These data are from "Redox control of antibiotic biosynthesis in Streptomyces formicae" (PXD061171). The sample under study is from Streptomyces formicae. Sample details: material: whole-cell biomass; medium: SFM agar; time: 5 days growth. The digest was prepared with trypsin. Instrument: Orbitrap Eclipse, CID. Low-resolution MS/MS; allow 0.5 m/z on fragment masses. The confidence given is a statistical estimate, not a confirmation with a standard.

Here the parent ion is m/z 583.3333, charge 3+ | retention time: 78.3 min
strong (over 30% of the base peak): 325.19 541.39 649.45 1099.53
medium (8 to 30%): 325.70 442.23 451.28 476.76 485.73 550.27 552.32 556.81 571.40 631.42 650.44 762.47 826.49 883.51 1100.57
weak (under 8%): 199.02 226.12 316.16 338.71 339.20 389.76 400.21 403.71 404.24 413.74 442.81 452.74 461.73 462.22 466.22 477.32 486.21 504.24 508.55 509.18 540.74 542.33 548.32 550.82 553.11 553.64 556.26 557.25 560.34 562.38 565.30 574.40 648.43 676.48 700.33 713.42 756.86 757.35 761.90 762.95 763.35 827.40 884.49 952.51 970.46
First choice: [TMTpro]-NFFLGSEPTK[TMTpro]
Assignment confidence: near certain, 99%
Elemental formula: C69[13C]14H128N14[15N]4O22; Theoretical neutral mass: 1746.9802 Da; Mass error: -1.2 ppm; Bonds covered: 7 of 9; Organism: Streptomyces formicae; Observed mass: 1746.978 Da
Peak labels:
y1	451.28
y1^2	226.12
y2	552.32
y3	649.45
y3^2	325.19
y4^2	389.76
y6^2	461.73
b3	713.42
b4	826.49
b5	883.51
b5^2	442.23
b6	970.46
b6^2	485.73
b7	1099.53
b7^2	550.27
y3-H2O	631.42
b2-H2O	548.32
b6-H2O	952.51
b6-H2O^2	476.76
b7-H2O^2	541.39
y3+i	650.44
b4+i	827.40
b5+i	884.49
b7+i	1100.57